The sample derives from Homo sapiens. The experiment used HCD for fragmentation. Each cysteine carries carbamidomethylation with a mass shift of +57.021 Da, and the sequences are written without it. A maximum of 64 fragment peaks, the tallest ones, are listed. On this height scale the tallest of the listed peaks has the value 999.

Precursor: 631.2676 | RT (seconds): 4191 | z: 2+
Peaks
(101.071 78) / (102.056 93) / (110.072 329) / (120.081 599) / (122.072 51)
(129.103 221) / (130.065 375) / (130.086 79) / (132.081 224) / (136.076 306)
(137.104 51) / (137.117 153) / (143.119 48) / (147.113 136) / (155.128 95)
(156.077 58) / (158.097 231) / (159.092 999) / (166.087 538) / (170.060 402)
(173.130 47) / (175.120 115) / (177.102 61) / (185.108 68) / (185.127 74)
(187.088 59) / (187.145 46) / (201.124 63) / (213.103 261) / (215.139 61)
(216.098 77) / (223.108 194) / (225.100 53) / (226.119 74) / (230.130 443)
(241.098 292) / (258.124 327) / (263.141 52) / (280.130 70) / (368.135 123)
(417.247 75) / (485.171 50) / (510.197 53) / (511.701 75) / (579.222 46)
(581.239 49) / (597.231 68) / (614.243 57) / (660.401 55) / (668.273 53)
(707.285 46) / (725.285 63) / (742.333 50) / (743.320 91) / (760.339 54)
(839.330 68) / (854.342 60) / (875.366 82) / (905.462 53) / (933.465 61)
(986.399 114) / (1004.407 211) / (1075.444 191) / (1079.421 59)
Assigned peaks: imm(W) (159.092) | imm(F) (120.081) | y1 (166.087) | a2 (230.130) | imm(H) (110.072) | b2 (258.124) | y9 (1004.407) | y2 (223.108) | y10 (1075.444) | y9-H2O (986.399) | imm(E) (102.056) | y8 (875.366) | imm(Q) (101.071) | int. SQ (216.098) | b9-NH3 2+ (511.701) | y3 (280.130) | b7 (854.342) | b10-NH3 (1079.421) | y7 (760.339) | int. HS (225.100) | int. EDQH (510.197) | y7-H2O (742.333)
Likeliest peptide: WAEDQHSQGGF
Confidence: 99%
Next best: none close
Modified residues: none | Calculated mass: 1260.5160 Da | Cleavages seen: 8 of 10 | Taxon: Homo sapiens | Observed mass: 1260.521 Da | Order not shown by the fragments: Q5-S7